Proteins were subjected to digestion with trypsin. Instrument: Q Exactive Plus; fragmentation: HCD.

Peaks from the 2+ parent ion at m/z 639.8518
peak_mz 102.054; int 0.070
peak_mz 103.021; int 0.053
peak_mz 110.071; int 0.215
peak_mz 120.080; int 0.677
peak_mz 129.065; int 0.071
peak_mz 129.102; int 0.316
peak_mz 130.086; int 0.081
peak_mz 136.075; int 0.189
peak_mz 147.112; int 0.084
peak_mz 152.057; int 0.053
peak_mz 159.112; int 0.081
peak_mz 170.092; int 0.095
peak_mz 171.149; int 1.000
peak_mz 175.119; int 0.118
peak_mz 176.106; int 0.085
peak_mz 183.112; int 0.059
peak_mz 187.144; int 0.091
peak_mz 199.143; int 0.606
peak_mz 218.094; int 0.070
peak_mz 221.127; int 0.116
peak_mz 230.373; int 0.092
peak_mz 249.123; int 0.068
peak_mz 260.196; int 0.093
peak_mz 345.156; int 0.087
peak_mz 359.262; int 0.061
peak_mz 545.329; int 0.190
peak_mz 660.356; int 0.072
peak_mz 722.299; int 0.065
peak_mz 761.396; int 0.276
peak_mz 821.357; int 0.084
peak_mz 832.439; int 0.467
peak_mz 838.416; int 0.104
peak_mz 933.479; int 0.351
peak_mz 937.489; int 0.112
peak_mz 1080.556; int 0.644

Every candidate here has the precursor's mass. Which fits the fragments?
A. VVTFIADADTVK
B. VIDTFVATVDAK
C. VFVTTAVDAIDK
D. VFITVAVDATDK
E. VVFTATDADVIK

Answer: E
b and y ions matched in the spectrum: 4 for A, 1 for B, 4 for C, 1 for D and 10 for E.

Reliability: almost certain, 99%
Labelled peaks: 120.080 -> immonium F, 129.102 -> y1-18, 130.086 -> y1-17, 147.112 -> y1, 171.149 -> a2, 199.143 -> b2, 221.127 -> internal-FT-28, 249.123 -> internal-FT, 260.196 -> y2, 359.262 -> y3, 545.329 -> y5, 660.356 -> y6, 761.396 -> y7, 832.439 -> y8, 933.479 -> y9, 1080.556 -> y10